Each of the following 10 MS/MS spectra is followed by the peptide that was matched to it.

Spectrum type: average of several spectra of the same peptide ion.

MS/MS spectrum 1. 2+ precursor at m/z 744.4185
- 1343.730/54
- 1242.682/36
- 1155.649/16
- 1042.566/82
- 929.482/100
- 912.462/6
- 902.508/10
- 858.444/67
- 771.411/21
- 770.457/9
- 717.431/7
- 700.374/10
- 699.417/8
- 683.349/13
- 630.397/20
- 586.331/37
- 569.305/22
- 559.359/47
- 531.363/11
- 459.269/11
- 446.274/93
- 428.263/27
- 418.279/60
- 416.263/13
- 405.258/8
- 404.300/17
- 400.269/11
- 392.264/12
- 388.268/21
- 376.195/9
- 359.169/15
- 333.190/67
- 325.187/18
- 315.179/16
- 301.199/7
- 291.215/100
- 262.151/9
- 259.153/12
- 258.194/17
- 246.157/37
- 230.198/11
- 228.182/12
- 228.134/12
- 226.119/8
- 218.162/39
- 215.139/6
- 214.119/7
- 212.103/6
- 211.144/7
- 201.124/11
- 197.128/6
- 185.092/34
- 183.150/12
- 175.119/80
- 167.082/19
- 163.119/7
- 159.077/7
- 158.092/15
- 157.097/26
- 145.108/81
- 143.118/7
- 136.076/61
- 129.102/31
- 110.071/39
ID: [+144.1021]-TSILASANPINSR (99%)
Order not fixed by the main ion series: P9-I10
Peak annotations: 929.482 is y9, 446.274 is b3, 1042.566 is y10, 145.108 is cleaved tag, 175.119 is y1, 333.190 is b2, 858.444 is y8, 418.279 is a3, 559.359 is b4, 218.162 is a1, 586.331 is y5, 246.157 is b1, 1242.682 is y12, 428.263 is b3-H2O, 569.305 is y5-NH3, 771.411 is y7, 630.397 is b5, 325.187 is int NPI, 1155.649 is y11, 315.179 is b2-H2O, 158.092 is y1-NH3, 359.169 is y3-NH3, 683.349 is y6-NH3, 183.150 is int PI-CO, 228.134 is int IN, 531.363 is a4, 201.124 is int SI, 700.374 is y6, 902.508 is b8, 376.195 is y3, 262.151 is y2, 770.457 is b7-H2O, 699.417 is b6-H2O, 211.144 is int PI, 159.077 is int AS, 717.431 is b6, 212.103 is int NP, 912.462 is y9-NH3

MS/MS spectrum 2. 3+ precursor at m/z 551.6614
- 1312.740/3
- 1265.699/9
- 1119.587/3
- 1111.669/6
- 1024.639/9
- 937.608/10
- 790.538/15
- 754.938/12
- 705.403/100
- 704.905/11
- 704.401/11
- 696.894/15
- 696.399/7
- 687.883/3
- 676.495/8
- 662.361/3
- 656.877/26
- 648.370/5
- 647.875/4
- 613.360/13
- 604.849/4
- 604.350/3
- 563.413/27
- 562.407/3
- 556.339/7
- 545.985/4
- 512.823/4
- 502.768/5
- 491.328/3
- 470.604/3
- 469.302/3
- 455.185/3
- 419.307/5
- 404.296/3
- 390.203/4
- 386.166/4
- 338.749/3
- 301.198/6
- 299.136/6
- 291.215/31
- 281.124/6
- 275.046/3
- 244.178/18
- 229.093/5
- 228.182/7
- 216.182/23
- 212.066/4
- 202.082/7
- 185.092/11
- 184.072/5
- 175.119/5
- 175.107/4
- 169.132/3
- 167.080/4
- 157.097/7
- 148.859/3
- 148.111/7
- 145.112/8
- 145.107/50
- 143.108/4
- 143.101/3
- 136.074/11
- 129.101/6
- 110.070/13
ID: [+144.1021]-VPSNSSFNIK[+144.1021]K[+144.1021] (99%)
Order not fixed by the main ion series: none
Peak annotations: 705.403 is y10²⁺, 145.107 is cleaved tag, 291.215 is y1, 563.413 is y2, 656.877 is y9²⁺, 216.182 is a1, 244.178 is b1, 696.894 is y10-NH3²⁺, 790.538 is y4, 613.360 is y8²⁺, 185.092 is int PS, 937.608 is y5, 1024.639 is y6, 676.495 is y3, 157.097 is int PS-CO, 696.399 is y10-H2O²⁺, 556.339 is y7²⁺, 202.082 is int SN, 1111.669 is y7, 299.136 is int PSN, 281.124 is int PSN-H2O, 648.370 is y9-NH3²⁺, 184.072 is int SN-H2O, 386.166 is int PSNS, 512.823 is y6²⁺, 167.080 is int PS-H2O, 647.875 is y9-H2O²⁺, 545.985 is prec-NH3³⁺, 604.849 is y8-NH3²⁺, 470.604 is y10³⁺, 1312.740 is y9, 469.302 is y5²⁺, 338.749 is y3²⁺, 604.350 is y8-H2O²⁺

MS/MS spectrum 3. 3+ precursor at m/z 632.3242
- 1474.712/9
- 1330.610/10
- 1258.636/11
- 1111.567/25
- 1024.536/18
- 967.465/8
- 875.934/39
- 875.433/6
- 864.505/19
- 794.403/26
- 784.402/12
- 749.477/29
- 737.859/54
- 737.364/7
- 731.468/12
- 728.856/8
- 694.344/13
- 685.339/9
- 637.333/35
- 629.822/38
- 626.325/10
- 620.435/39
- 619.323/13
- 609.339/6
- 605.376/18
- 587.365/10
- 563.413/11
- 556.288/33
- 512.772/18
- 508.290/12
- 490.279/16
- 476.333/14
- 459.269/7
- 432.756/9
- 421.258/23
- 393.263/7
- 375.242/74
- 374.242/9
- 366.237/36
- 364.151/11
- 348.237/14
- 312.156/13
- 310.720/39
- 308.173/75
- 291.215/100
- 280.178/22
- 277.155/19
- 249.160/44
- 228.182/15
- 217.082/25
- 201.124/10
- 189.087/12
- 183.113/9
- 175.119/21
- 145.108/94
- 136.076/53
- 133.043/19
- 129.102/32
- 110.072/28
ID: [+144.1021]-YISEFSC[+57.0215]DEGK[+144.1021]K[+144.1021] (99%)
Order not fixed by the main ion series: none
Peak annotations: 291.215 is y1, 145.108 is cleaved tag, 308.173 is b1, 375.242 is y4²⁺, 737.859 is y10²⁺, 136.076 is immonium Y, 310.720 is y3²⁺, 620.435 is y3, 629.822 is y8²⁺, 366.237 is y4-H2O²⁺, 637.333 is b4, 556.288 is y7²⁺, 749.477 is y4, 794.403 is y11²⁺, 217.082 is int SE, 1111.567 is y7, 421.258 is b2, 280.178 is a1, 864.505 is y5, 133.043 is immonium C(cam), 512.772 is y6²⁺, 1024.536 is y6, 490.279 is b3-H2O, 619.323 is b4-H2O, 694.344 is y9²⁺, 784.402 is b5, 508.290 is b3, 189.087 is int SE-CO, 731.468 is y4-H2O, 364.151 is int SEF, 563.413 is y2, 1258.636 is y8, 201.124 is int IS, 626.325 is prec-H2O³⁺, 1474.712 is y10, 432.756 is y5²⁺, 183.113 is int IS-H2O, 685.339 is y9-H2O²⁺, 728.856 is y10-H2O²⁺, 459.269 is int EGK[+144.1021], 393.263 is a2, 609.339 is a4

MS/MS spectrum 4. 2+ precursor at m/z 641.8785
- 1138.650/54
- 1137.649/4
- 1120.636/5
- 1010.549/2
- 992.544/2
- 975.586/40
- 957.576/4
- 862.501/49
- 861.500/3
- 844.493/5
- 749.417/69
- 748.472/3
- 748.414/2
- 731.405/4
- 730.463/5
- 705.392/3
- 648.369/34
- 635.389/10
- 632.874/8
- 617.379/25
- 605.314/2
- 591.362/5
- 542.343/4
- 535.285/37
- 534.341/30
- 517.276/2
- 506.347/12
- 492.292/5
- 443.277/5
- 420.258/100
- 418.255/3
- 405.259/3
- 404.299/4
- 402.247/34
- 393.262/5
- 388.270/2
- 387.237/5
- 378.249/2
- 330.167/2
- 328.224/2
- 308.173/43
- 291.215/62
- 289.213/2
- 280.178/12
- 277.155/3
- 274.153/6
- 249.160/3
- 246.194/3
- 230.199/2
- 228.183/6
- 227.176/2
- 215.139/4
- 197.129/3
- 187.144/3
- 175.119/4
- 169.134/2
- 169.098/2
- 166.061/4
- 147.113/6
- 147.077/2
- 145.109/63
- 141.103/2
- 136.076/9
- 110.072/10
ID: [+144.1021]-YLLTLDEK[+144.1021] (99%)
Order not fixed by the main ion series: none
Peak annotations: 420.258 is y2, 749.417 is y5, 145.109 is cleaved tag, 291.215 is y1, 862.501 is y6, 308.173 is b1, 975.586 is y7, 535.285 is y3, 402.247 is y2-H2O, 648.369 is y4, 534.341 is b3, 617.379 is b4-H2O, 506.347 is a3, 280.178 is a1, 635.389 is b4, 136.076 is immonium Y, 632.874 is prec-H2O²⁺, 393.262 is a2, 844.493 is y6-H2O, 730.463 is b5-H2O, 731.405 is y5-H2O, 215.139 is int LT, 957.576 is y7-H2O, 748.472 is b5, 197.129 is int LT-H2O, 187.144 is int LT-CO, 328.224 is int LLT, 517.276 is y3-H2O, 227.176 is int LL, 992.544 is b7, 330.167 is int TLD

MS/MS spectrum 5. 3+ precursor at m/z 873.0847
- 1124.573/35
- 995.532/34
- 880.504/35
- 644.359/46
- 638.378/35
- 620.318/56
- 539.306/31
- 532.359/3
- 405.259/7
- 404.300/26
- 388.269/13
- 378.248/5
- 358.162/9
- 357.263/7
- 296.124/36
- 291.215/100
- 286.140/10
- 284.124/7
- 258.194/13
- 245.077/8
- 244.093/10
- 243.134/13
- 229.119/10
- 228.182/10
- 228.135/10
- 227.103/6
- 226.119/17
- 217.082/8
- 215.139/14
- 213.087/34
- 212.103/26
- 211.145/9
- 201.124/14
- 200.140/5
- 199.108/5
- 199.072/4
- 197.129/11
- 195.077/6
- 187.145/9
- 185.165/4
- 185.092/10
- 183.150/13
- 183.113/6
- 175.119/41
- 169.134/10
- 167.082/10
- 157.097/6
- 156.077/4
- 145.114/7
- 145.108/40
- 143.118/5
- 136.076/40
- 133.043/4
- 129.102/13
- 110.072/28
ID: [+144.1021]-WLAEM[+15.9949]EM[+15.9949]PDTLEDLEVVQHR (90%)
Order not fixed by the main ion series: W1-E4, M5-L11, L14-E15, V17-H19
Peak annotations: 644.359 is b4, 175.119 is y1, 145.108 is cleaved tag, 880.504 is y7, 638.378 is y5, 1124.573 is y9, 995.532 is y8, 539.306 is y4, 110.072 is immonium H, 358.162 is int LED

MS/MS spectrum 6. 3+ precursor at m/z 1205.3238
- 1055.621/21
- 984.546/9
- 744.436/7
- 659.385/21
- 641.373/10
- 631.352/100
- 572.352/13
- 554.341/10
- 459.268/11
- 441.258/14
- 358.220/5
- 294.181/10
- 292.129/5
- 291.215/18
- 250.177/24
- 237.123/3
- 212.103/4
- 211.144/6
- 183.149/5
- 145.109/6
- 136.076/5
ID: [+144.1021]-VNTISPDIINNAIESSQTYQIIPLTIPNEK[+144.1021] (90%)
Order not fixed by the main ion series: V1-N2, P6-I8, I9-I22, P23-T25, P27-E29
Peak annotations: 631.352 is y4, 659.385 is b5, 1055.621 is y8, 291.215 is y1, 441.258 is b3-H2O, 572.352 is b4, 459.268 is b3, 554.341 is b4-H2O, 984.546 is b8, 744.436 is y5, 211.144 is int IP, 145.109 is cleaved tag, 292.129 is int YQ, 358.220 is b2, 183.149 is int IP-CO, 136.076 is immonium Y, 212.103 is int PN

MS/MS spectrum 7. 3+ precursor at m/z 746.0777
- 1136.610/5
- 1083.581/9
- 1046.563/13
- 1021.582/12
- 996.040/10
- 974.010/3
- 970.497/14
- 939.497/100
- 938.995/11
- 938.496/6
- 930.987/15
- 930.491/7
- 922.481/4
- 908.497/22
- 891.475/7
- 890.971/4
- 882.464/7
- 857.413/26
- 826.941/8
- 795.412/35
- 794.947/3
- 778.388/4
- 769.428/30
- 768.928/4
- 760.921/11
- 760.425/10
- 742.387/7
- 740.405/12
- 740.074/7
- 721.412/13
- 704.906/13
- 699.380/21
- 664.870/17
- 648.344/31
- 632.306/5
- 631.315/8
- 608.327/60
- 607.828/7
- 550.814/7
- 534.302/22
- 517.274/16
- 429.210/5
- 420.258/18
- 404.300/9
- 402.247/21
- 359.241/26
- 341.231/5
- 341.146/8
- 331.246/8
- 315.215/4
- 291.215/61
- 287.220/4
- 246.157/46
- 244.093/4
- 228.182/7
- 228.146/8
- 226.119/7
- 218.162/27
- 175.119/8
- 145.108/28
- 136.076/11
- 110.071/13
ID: [+144.1021]-TIPQDEK[+144.1021]DILFNNEK[+144.1021] (99%)
Order not fixed by the main ion series: none
Peak annotations: 939.497 is y13²⁺, 291.215 is y1, 608.327 is b8²⁺, 246.157 is b1, 795.412 is y5, 648.344 is y4, 769.428 is y10²⁺, 145.108 is cleaved tag, 218.162 is a1, 857.413 is int PQDEK[+144.1021]D, 359.241 is b2, 534.302 is y3, 908.497 is y6, 699.380 is b5, 402.247 is y2-H2O, 420.258 is y2, 664.870 is b9²⁺, 517.274 is y3-NH3, 930.987 is y13-NH3²⁺, 704.906 is y9²⁺, 721.412 is b10²⁺, 1021.582 is y7, 740.405 is prec-NH3³⁺, 760.921 is y10-NH3²⁺, 996.040 is y14²⁺, 760.425 is y10-H2O²⁺, 631.315 is y4-NH3, 341.146 is int PQD, 331.246 is a2, 826.941 is y11²⁺, 742.387 is int PQDEK[+144.1021], 226.119 is int PQ, 891.475 is y6-NH3, 550.814 is b7²⁺, 740.074 is prec-H2O³⁺, 930.491 is y13-H2O²⁺, 882.464 is y12-NH3²⁺, 1136.610 is y8, 632.306 is int DEK[+144.1021]D, 341.231 is b2-H2O, 890.971 is y12²⁺, 778.388 is y5-NH3, 244.093 is int QD, 794.947 is b11²⁺

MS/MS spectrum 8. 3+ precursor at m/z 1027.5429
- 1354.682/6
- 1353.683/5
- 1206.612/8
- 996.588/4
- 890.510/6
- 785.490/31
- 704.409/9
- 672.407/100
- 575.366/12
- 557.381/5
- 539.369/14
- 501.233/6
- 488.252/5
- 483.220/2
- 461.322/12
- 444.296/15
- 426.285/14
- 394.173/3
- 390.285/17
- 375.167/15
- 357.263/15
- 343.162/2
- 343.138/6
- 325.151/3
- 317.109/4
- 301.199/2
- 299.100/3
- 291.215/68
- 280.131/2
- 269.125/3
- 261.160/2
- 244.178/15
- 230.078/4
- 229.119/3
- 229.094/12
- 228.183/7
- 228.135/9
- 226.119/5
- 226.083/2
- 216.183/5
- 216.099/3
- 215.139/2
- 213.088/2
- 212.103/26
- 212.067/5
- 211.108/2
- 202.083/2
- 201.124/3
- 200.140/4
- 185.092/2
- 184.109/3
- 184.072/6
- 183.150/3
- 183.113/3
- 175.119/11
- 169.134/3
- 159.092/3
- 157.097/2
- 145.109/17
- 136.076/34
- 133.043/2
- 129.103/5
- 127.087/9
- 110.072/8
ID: [+144.1021]-VISIDIPNYINNNIFSNDSVENAVK[+144.1021] (99%)
Order not fixed by the main ion series: P7-N8, Y9-I14, S16-D18, S19-V20
Peak annotations: 672.407 is b5, 291.215 is y1, 136.076 is immonium Y, 785.490 is b6, 212.103 is int PN, 390.285 is y2, 145.109 is cleaved tag, 375.167 is int PNY, 357.263 is b2, 244.178 is b1, 444.296 is b3, 426.285 is b3-H2O, 539.369 is b4-H2O, 461.322 is y3, 575.366 is y4, 229.094 is int NN, 704.409 is y5, 228.135 is int IN, 1206.612 is y10, 1354.682 is y11 13C, 184.072 is int SN-H2O, 890.510 is y7, 343.138 is int NNN, 1353.683 is y11, 216.183 is a1, 557.381 is b4, 488.252 is int IPNY, 996.588 is b8, 200.140 is int IN-CO, 230.078 is int ND, 317.109 is int SND, 299.100 is int SND-H2O, 184.109 is int PN-CO, 201.124 is int IS, 229.119 is int ID, 183.113 is int IS-H2O, 325.151 is int VEN-H2O, 343.162 is int VEN, 202.083 is int SN, 261.160 is int IF

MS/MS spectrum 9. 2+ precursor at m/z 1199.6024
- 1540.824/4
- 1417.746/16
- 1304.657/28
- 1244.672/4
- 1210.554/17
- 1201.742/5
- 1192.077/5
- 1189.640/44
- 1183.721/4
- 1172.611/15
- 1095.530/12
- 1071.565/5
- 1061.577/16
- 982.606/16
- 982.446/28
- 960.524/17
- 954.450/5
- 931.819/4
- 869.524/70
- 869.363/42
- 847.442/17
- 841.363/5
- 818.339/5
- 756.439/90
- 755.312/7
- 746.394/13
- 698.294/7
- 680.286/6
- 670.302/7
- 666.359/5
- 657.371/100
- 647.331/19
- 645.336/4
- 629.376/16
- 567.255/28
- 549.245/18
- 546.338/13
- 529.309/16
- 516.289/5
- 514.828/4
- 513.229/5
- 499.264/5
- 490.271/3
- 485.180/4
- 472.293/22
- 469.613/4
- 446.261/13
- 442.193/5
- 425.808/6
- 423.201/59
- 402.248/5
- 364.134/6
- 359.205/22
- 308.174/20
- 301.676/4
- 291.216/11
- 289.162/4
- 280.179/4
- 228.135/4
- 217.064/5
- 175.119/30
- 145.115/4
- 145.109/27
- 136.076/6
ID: [+144.1021]-YNGSMGNLIDQTITVMNLNR (99%)
Order not fixed by the main ion series: N2-L8
Peak annotations: 1189.640 is y10, 175.119 is y1, 1304.657 is y11, 145.109 is cleaved tag, 308.174 is b1, 647.331 is y5, 549.245 is b4-NH3, 960.524 is y8, 847.442 is y7, 1417.746 is y12, 1061.577 is y9, 1172.611 is y10-NH3, 746.394 is y6, 680.286 is b5-NH3, 136.076 is immonium Y, 402.248 is y3, 499.264 is y4-NH3, 516.289 is y4, 280.179 is a1, 289.162 is y2

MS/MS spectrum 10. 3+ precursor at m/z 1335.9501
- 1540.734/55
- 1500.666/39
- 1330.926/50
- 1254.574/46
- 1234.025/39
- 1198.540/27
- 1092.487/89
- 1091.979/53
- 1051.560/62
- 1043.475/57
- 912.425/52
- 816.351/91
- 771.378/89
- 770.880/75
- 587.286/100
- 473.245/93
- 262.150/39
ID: [+144.1021]-YNLK[+144.1021]EDNIM[+15.9949]DPDNSDNPNINDNLNINDNPNSR (90%)
Order not fixed by the main ion series: Y1-D6, N7-D10, P11-N16, P17-L23, N24-I25, N26-D27, P29-N30, S31-R32
Peak annotations: 587.286 is y5, 473.245 is y4, 816.351 is y7, 1092.487 is b16²⁺ 13C, 771.378 is b10²⁺ 13C, 770.880 is b10²⁺, 1051.560 is b6, 1043.475 is y9, 1540.734 is b10, 1091.979 is b16²⁺, 912.425 is y16²⁺, 262.150 is y2

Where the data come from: Species sampled: Plasmodium falciparum. The experiment used HCD for fragmentation.